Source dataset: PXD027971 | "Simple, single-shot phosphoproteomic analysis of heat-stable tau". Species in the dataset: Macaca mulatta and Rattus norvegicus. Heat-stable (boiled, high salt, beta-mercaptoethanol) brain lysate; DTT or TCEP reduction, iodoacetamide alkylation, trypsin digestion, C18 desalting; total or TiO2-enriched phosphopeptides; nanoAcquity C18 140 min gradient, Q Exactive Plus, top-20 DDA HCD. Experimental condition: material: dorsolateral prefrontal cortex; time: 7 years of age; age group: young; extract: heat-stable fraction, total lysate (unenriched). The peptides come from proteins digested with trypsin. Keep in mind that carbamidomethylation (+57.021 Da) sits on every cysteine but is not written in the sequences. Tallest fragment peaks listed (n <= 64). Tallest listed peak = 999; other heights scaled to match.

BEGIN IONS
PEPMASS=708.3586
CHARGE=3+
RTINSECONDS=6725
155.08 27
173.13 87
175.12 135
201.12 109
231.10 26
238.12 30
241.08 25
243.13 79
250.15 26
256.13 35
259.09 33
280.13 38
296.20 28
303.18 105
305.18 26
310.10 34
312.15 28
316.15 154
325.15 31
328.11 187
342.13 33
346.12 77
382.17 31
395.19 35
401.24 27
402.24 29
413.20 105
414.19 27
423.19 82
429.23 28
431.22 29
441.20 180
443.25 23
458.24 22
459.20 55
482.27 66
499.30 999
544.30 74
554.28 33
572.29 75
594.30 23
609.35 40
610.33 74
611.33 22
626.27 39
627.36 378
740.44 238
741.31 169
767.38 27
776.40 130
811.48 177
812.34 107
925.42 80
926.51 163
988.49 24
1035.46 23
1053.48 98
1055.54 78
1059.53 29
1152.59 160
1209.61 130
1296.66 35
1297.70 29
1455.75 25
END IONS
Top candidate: EESLLPGTSGPEDALQPVQR
Match probability: 0.99
Elemental formula: C90H147N25O34
Calculated monoisotopic mass: 2122.0542 Da
Precursor error: -0.1 ppm
Bond coverage: 16 of 19
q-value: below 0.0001
Neutral mass: 2122.054 Da
Order not fixed by the main ion series: P6-T8
Peak labels:
155.08,PG internal
173.13,SL-CO internal
175.12,y1+
201.12,SL internal
231.10,a2+
238.12,PGT-H2O internal
241.08,b2-H2O+
250.15,y4++
256.13,PGT internal
259.09,b2+
303.18,y2+
328.11,b3-H2O+
342.13,PED internal
346.12,b3+
402.24,y3+
431.22,a4+
441.20,b4-H2O+
443.25,ESLL internal
459.20,b4+
482.27,y4-NH3+
499.30,y4+
544.30,a5+
554.28,b5-H2O+
572.29,b5+
610.33,y5-NH3+
627.36,y5+
740.44,y6+
767.38,y15-H2O++
776.40,y15++
811.48,y7+
926.51,y8+
988.49,y19-H2O++
1055.54,y9+
1152.59,y10+
1209.61,y11+
1296.66,y12+